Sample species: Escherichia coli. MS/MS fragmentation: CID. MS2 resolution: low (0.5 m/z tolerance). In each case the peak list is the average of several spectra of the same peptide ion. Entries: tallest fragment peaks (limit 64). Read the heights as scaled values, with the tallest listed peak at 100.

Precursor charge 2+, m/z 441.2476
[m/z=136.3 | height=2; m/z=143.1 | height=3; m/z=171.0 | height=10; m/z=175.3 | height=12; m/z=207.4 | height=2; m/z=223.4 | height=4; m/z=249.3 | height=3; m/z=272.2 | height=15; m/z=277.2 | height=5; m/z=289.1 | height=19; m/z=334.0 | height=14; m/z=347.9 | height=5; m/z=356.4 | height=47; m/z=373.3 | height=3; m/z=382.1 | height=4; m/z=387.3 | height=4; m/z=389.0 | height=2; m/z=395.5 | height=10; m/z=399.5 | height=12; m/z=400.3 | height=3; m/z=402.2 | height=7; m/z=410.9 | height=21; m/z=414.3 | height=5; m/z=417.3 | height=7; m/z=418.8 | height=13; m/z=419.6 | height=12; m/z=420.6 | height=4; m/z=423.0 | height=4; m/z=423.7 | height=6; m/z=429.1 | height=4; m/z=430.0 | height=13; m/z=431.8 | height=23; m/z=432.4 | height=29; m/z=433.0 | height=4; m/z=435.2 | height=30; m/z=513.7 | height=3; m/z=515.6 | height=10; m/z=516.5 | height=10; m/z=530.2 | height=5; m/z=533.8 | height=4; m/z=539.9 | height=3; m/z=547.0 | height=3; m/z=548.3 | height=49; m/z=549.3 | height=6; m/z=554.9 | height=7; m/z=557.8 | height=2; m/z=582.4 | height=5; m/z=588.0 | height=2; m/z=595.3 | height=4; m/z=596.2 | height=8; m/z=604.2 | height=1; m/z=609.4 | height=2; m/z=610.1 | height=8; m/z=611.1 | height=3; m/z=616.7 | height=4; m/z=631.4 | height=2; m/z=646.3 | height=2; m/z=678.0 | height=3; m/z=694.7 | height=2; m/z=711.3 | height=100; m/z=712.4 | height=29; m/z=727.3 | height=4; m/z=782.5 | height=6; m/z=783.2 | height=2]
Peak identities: y1 at 175.3 | y2 at 272.2 | y3 at 435.2 | y4 at 548.3 | y5 at 711.3 | y5++ at 356.4 | y6 at 782.5 | b2 at 171.0 | b3 at 334.0 | b5 at 610.1 | b4-H2O at 429.1 | a2 at 143.1 | p-H2O++ at 432.4 | y4 iso1 at 549.3 | b5 iso1 at 611.1 | y5 iso1 at 712.4
Candidate: VAYLYPR (confidence 99%)
Modified residues: none
Calculated monoisotopic mass: 880.4807 Da
Taxon: Escherichia coli